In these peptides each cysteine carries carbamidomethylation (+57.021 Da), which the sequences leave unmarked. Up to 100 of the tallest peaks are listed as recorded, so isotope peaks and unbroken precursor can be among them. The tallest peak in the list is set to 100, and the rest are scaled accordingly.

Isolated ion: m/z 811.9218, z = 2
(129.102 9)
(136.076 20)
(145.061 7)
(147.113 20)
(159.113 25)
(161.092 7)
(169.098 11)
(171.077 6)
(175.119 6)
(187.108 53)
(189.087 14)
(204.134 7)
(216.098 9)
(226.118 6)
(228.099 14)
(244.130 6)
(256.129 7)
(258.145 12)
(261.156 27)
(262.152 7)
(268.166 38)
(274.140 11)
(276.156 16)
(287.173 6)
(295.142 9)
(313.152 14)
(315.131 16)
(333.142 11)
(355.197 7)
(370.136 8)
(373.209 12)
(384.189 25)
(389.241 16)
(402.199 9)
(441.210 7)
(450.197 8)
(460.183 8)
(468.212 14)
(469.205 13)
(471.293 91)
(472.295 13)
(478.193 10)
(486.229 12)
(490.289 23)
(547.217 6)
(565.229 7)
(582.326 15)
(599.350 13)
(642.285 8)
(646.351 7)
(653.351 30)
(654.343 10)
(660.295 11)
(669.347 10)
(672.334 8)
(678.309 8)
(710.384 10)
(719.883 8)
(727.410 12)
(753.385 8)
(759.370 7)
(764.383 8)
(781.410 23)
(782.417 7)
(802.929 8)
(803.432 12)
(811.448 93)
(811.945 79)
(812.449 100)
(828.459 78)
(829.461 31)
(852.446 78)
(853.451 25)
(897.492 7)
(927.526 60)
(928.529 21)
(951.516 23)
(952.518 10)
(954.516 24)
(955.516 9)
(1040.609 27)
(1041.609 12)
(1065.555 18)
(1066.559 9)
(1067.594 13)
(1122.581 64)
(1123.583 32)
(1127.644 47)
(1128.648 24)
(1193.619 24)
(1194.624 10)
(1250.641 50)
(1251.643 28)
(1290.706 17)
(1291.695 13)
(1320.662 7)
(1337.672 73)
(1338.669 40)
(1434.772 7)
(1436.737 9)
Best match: VSVSGAGNVAQYTIEK
Probability: 99%
Alternatives: none
PTMs: none
Molecular formula: C70H115N19O25
Mass error: -1.3 ppm
Bond coverage: 14 of 15
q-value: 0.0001
What each peak is: 147.113 y1; 276.156 y2; 389.241 y3; 490.289 y4; 653.351 y5; 781.410 y6; 852.446 y7; 951.516 y8; 1065.555 y9; 1122.581 y10; 1193.619 y11; 1250.641 y12; 1337.672 y13; 1436.737 y14; 187.108 b2; 373.209 b4; 672.334 b8; 129.102 y1-H2O; 258.145 y2-H2O; 764.383 y6-NH3; 169.098 b2-H2O; 268.166 b3-H2O; 355.197 b4-H2O; 753.385 b9-H2O; 159.113 a2; 145.061 int(SG); 216.098 int(SGA); 226.118 int(VSG-H2O); 244.130 int(VSG); 256.129 int(SVS-H2O); 274.140 int(SVS); 136.076 imm Y; 654.343 y5 13C; 782.417 y6 13C; 853.451 y7 13C; 952.518 y8 13C; 1066.559 y9 13C; 1123.583 y10 13C; 1194.624 y11 13C; 1251.643 y12 13C; 1338.669 y13 13C
Likely also present: STGSYSLVTQQPLGGK, 2+, precursor 811.92. Ions: 189.087 b2; 204.134 y2; 261.156 y3; 333.142 b4; 471.293 y5; 599.350 y6; 727.410 y7; 828.459 y8; 927.526 y9; 1040.609 y10; 1127.644 y11; 1290.706 y12; 1434.772 y14

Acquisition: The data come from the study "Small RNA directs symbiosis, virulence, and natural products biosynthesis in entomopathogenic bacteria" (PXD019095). The specimen is from Photorhabdus laumondii. Proteolysis was carried out with trypsin. Instrument = Q Exactive.